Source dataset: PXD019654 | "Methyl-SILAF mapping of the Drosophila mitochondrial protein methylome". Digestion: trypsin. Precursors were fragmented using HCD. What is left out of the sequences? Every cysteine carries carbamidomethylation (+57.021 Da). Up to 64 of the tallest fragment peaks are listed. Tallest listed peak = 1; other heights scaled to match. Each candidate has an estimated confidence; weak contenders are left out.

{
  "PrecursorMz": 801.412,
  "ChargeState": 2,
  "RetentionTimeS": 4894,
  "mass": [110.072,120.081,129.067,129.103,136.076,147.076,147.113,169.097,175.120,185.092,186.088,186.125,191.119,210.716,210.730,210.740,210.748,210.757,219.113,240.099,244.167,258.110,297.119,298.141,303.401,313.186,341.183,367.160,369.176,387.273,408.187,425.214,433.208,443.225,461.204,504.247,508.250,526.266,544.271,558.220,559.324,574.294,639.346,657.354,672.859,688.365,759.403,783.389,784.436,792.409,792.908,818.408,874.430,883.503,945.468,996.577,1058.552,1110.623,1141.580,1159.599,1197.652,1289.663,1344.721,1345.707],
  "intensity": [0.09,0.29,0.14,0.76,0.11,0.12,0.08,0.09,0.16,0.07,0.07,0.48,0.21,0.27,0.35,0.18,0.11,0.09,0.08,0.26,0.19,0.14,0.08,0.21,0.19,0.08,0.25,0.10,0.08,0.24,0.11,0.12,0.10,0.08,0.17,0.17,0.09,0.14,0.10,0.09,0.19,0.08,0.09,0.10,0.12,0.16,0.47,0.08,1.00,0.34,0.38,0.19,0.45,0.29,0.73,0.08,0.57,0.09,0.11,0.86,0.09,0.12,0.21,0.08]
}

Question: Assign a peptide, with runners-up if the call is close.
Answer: EQGKTLADAEGDVLR
Estimated confidence: 99%
Other candidates: none

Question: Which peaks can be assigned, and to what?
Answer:
1159.599 y(11)+
945.468 y(9)+
1058.552 y(10)+
186.125 int. GK
759.403 y(7)+
874.430 y(8)+
792.908 precursor-NH3++
792.409 precursor-H2O++
240.099 b(2)-H2O+
387.273 y(3)+
1344.721 y(13)+
559.324 y(5)+
688.365 y(6)+
175.120 y(1)+
526.266 b(5)-H2O+
258.110 b(2)+
425.214 b(4)-H2O+
672.859 y(13)++
1141.580 y(11)-H2O+
544.271 b(5)+
657.354 b(6)+
639.346 b(6)-H2O+
443.225 b(4)+
297.119 b(3)-H2O+
186.088 int. QG

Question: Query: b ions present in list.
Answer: b2, b4, b5 and b6.

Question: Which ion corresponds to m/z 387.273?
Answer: The signal at m/z 387.273 is annotated y(3)+: the last 3 residues (VLR), charge 1+.